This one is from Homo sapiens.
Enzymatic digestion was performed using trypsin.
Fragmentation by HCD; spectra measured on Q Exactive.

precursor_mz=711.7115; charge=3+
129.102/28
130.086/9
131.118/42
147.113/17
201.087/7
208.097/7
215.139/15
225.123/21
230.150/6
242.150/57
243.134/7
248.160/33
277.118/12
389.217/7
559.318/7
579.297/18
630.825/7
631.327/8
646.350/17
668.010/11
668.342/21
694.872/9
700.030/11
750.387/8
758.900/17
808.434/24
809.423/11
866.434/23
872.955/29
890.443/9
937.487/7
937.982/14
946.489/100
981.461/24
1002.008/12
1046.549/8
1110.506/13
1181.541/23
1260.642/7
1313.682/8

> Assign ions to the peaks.
129.102 [y1-H2O]; 130.086 [y1-NH3]; 147.113 [y1]; 225.123 [b2-NH3]; 230.150 [y2-H2O]; 242.150 [b2]; 248.160 [y2]; 277.118 [int FE]; 389.217 [b3]; 579.297 [y5]; 630.825 [y11++]; 631.327 [y16+++]; 694.872 [y12++]; 750.387 [y13-NH3++]; 758.900 [y13++]; 808.434 [y14++]; 872.955 [y15++]; 890.443 [y8]; 937.487 [y16-H2O++]; 937.982 [y16-NH3++]; 946.489 [y16++]; 1002.008 [y17-NH3++]; 1046.549 [y9]; 1260.642 [y11]

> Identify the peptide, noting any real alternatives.
1. LQFEVQKVDRPVDTTETK (confidence 99%)
Probably mixed in: ELAEDGYSGVEVR, 2+, precursor 712.34. Ions: 243.134 [b2]; 559.318 [y5]; 646.350 [y6]; 866.434 [y8]; 981.461 [y9]; 1110.506 [y10]; 1181.541 [y11]